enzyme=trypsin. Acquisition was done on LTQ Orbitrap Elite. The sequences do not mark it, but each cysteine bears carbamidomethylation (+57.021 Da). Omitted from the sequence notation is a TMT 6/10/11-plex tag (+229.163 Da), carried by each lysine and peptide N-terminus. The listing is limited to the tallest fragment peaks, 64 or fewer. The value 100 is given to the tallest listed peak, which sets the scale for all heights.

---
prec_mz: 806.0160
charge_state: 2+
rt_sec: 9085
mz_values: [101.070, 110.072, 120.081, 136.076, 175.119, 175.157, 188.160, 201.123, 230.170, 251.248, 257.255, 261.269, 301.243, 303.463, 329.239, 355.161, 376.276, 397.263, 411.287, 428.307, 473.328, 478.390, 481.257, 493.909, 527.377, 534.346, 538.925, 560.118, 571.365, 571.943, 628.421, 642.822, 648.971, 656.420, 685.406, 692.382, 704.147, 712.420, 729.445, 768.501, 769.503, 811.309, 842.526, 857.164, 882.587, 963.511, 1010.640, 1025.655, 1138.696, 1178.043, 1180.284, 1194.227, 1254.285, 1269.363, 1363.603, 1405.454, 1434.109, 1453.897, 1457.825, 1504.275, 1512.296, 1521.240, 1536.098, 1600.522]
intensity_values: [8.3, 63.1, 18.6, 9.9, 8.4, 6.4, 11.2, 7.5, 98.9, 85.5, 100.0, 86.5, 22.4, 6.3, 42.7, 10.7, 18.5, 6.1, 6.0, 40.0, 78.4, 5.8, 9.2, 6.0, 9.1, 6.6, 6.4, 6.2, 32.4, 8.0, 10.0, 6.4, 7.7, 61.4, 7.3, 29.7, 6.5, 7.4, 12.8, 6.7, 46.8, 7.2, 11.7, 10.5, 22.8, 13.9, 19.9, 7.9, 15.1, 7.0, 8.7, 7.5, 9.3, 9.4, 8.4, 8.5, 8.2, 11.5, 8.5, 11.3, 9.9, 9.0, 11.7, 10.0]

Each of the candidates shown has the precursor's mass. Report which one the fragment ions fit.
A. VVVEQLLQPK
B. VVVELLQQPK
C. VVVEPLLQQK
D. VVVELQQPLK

(B)

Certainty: 99%
Assignments: 230.170 cleaved tag; 473.328 y2; 656.420 b4; 769.503 b5; 329.239 b1; 428.307 b2; 882.587 b6; 301.243 a1; 1010.640 b7; 376.276 y1; 1138.696 b8; 729.445 y4; 842.526 y5; 628.421 a4; 527.377 b3; 101.070 imm. Q; 712.420 y4-NH3